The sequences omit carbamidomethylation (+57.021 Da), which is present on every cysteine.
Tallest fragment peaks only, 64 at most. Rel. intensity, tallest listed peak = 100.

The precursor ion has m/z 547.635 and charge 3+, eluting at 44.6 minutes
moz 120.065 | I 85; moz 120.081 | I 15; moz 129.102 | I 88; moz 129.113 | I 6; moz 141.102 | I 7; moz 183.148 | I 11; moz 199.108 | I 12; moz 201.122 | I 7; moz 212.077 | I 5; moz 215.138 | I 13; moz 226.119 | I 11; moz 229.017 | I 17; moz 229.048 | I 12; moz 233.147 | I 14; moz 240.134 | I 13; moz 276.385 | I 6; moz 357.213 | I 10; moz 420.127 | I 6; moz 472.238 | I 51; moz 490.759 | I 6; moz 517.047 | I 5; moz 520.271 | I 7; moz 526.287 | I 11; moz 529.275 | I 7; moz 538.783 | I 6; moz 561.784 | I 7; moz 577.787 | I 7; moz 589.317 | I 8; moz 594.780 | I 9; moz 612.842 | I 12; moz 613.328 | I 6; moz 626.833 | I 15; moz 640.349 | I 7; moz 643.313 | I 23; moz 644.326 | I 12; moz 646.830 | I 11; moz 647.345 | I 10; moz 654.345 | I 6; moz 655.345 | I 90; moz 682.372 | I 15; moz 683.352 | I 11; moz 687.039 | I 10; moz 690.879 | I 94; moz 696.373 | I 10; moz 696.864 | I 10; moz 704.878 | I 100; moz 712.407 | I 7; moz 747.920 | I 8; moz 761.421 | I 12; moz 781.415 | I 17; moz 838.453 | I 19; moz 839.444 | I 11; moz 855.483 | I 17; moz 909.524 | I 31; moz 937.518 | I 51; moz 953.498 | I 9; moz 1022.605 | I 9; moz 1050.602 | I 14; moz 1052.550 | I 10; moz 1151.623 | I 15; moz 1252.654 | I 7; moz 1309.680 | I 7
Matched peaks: 120.07 = y1 | 129.11 = imm(R) | 215.14 = y2-H2O | 233.15 = y2 | 240.13 = b2-H2O | 357.21 = b3 | 472.24 = b4 | 561.78 = b10-NH3++ | 626.83 = b11++ | 646.83 = b12-NH3++ | 655.35 = b12++ | 704.88 = b13++ | 761.42 = b14++ | 1252.65 = b11 | 1309.68 = b12
Match: KEVDPQGQRTIGVIT
Assignment confidence: 90%
PTMs: none
Calculated mass: 1639.8893 Da
Matched intensity: 38%
Protein match: Dynamin-1 (DNM1, Q05193)
Protein positions: 191-205
Order not fixed by the main ion series: K1-V3, P5-I11

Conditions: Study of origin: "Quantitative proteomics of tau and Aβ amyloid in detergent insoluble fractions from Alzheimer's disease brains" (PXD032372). Sample organism: Homo sapiens. Sample details: material: frontal cortex; clinical group: Alzheimer's disease. Digestion was done with Lys-N. Setup: Orbitrap Eclipse, HCD.